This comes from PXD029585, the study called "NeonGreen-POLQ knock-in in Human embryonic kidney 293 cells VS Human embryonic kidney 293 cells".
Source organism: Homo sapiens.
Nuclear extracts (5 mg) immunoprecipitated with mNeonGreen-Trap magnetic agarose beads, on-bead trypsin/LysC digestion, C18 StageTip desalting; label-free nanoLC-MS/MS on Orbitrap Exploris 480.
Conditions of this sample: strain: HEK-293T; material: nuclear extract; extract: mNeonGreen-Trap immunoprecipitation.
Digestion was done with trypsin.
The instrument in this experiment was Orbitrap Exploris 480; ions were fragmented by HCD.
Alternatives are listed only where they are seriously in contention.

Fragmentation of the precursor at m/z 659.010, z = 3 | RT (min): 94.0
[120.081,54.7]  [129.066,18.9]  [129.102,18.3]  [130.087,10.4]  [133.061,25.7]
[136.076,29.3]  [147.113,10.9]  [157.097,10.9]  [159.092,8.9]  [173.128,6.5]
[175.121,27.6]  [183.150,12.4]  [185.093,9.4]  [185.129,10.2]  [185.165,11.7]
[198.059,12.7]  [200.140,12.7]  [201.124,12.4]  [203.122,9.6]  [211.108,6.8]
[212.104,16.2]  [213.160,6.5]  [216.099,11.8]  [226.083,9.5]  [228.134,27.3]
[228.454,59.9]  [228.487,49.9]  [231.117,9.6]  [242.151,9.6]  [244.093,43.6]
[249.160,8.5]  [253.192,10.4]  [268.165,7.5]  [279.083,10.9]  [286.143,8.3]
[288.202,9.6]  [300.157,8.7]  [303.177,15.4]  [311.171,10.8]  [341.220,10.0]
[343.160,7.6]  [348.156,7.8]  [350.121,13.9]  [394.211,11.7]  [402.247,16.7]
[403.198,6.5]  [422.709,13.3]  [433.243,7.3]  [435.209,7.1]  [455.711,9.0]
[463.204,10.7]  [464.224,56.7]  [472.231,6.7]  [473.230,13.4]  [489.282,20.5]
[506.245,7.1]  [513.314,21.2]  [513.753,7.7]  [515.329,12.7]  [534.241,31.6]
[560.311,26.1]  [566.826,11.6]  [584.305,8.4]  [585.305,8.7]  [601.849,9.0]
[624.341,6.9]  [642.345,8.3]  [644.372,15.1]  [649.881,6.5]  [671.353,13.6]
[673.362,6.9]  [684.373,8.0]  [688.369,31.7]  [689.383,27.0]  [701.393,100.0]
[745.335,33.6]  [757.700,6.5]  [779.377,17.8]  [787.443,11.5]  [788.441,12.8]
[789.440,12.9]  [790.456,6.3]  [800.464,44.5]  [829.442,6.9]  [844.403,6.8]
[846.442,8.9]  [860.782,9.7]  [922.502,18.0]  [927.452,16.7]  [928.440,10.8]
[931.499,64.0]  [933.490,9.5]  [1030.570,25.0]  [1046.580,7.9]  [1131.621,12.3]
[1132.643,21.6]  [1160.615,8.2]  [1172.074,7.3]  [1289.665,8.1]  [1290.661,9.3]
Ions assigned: 175.121 (y1+ +R); 303.177 (y3+ +GA); 402.247 (y4+ +V); 515.329 (y5+ +L); 644.372 (y6+ +E); 701.393 (y7+ +G); 800.464 (y8+ +V); 931.499 (y9+ +M); 1030.570 (y10+ +V); 1131.621 (y11+ +T); 279.083 (b2+ +MM(ox)); 350.121 (b3+ +A); 463.204 (b4+ +I); 534.241 (b5+ +A); 745.335 (b7+ +PN); 844.403 (b8+ +V); 684.373 (y7-NH3+); 435.209 (a4+); 506.245 (a5+); 228.134 (internal-VGA); 300.157 (internal-GEL); 311.171 (internal-PNV); 341.220 (internal-LVGA); 403.198 (internal-M(ox)AIA)
Peptide call: MM(ox)AIAPNVTVMVGELVGAR (prob. 55%); M(ox)MAIAPNVTVMVGELVGAR (prob. 45%)
Positional isomers that this scan does not fully resolve.
Species: Homo sapiens